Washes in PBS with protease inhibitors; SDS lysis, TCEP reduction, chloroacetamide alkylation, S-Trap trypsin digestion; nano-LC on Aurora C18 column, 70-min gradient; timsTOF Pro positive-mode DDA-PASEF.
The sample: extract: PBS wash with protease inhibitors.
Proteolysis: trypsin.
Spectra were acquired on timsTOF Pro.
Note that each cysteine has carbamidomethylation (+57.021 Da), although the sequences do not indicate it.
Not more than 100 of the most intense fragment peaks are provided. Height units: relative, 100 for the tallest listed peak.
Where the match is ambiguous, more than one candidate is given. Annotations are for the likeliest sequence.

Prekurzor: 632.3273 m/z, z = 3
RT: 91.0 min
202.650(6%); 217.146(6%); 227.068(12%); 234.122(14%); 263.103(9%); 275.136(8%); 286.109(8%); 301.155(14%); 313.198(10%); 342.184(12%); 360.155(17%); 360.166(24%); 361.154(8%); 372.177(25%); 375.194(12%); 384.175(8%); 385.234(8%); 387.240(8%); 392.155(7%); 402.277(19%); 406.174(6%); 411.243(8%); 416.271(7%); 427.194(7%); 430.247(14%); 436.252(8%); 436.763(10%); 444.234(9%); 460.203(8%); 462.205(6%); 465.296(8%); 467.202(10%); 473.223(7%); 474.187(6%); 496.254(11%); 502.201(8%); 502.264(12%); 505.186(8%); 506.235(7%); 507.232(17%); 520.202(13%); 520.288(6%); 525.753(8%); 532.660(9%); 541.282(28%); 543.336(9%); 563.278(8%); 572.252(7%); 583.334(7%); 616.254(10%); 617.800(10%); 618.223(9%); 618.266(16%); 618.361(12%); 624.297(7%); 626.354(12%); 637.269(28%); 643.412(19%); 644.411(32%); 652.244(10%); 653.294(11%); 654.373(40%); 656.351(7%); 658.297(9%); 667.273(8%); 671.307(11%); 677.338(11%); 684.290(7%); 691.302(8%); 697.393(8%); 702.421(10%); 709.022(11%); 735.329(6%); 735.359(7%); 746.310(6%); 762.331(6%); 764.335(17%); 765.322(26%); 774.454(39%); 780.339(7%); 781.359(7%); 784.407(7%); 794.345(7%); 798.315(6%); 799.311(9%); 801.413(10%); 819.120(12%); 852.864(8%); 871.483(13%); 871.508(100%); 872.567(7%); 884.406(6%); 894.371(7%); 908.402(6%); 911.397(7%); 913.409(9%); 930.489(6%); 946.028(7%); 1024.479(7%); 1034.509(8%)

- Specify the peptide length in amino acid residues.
  Length: 16 residues.

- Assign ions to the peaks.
  402.277 -> y4 | 643.412 -> y6 | 774.454 -> y7 | 871.508 -> y8 | 436.252 -> y8^2+ | 360.155 -> b3 | 507.232 -> b4 | 764.335 -> b6 | 911.397 -> b7 | 1024.479 -> b8 | 618.266 -> b5-18 | 746.310 -> b6-18 | 894.371 -> b7-17 | 342.184 -> int(LPM) | 520.202 -> int(DFEQ) | 541.282 -> int(PMLQA)

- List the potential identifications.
  MLDFEQFLPMLQAIAK 0.99

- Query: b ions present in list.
  b3, b4, b6, b7 and b8.

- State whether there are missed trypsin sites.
  No, none.

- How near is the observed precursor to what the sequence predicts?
  The error is -7.0 ppm relative to the theoretical m/z of 632.3317.

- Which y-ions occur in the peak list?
  y4, y6, y7 and y8.